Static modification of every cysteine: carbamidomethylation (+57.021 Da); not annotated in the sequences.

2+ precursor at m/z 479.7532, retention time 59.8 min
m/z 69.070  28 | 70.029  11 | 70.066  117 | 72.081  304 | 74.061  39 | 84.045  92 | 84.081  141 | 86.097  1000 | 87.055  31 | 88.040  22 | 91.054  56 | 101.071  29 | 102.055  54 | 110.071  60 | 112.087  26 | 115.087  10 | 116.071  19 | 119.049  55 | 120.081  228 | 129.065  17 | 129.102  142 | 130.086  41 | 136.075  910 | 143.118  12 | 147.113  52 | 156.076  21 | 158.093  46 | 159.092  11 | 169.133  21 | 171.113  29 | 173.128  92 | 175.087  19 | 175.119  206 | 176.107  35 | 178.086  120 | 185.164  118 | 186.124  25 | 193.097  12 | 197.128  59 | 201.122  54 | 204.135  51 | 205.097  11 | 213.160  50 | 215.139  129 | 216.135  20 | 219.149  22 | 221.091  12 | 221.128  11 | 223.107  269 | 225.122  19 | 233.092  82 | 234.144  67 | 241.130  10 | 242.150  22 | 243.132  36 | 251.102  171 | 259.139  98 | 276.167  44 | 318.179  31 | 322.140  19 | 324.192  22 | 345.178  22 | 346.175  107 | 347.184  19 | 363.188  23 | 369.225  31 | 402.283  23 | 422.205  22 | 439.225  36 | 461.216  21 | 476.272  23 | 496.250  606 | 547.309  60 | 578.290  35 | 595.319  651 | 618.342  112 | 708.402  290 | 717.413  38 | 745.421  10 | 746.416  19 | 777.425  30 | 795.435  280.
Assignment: YSIVGYTR
P(correct): 99%
Not ruled out: -
PTMs: none | Calculated monoisotopic mass: 957.4920 Da | Matched intensity: 70% | Taxon: Mytilus edulis | Neutral mass: 957.492 Da
Fragment annotation: 72.081 [V immonium]; 74.061 [T immonium]; 86.097 [L/I immonium]; 112.087 [R-NH3 immonium]; 136.075 [Y immonium]; 158.093 [y1-NH3]; 173.128 [internal SI-CO]; 175.119 [y1]; 185.164 [internal IV-CO]; 193.097 [internal GY-CO]; 201.122 [internal SI]; 213.160 [internal IV]; 221.091 [internal GY]; 223.107 [a2]; 233.092 [b2-H2O]; 251.102 [b2]; 259.139 [y2-NH3]; 276.167 [y2]; 322.140 [internal GYT]; 346.175 [b3-H2O]; 422.205 [y3-NH3]; 439.225 [y3]; 496.250 [y4]; 578.290 [y5-NH3]; 595.319 [y5]; 708.402 [y6]; 777.425 [y7-H2O]; 795.435 [y7]

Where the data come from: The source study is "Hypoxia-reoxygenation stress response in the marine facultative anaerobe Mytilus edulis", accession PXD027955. The material is from Mytilus edulis. Conditions of this sample: material: digestive gland mitochondria; extract: phosphoprotein enrichment; treatment: hypoxia-reoxygenation (10 min anoxia, 15 min reoxygenation). Protease: trypsin. MS used: Q Exactive.